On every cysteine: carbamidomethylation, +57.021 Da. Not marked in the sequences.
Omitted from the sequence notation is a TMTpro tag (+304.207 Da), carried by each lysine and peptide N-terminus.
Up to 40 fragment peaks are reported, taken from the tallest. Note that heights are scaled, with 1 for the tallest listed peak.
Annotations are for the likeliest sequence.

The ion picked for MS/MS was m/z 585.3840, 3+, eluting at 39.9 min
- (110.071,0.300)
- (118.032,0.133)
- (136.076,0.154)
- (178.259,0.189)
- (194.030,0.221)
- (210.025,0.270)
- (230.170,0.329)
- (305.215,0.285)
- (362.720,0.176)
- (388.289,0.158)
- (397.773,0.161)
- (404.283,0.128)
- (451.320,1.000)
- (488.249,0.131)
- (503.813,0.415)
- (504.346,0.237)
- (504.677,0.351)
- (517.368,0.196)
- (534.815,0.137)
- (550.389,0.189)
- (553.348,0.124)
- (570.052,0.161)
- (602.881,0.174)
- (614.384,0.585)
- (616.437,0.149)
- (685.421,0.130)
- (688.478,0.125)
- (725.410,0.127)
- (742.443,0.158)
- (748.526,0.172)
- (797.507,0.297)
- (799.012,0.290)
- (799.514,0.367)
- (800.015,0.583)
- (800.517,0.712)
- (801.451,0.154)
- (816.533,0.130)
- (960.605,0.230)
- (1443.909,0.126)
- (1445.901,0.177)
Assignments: {"305.215": "intact tag", "397.773": "b2^2+", "451.320": "y1", "503.813": "b4^2+", "550.389": "y2", "553.348": "b5^2+", "602.881": "b6^2+", "748.526": "y4", "960.605": "y6"}
Match: GKPDVVVK
Estimated confidence: secure, 99%
Not ruled out: nothing close
Modified residues: only the fixed ones
Error: +1.0 ppm
Explained intensity: 27%
Bonds covered: 5 of 7

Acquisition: The sample comes from Mus musculus. Conditions of this sample: material: heart. Digestion protease: trypsin. Instrument: Orbitrap Fusion Lumos (fragmentation by HCD).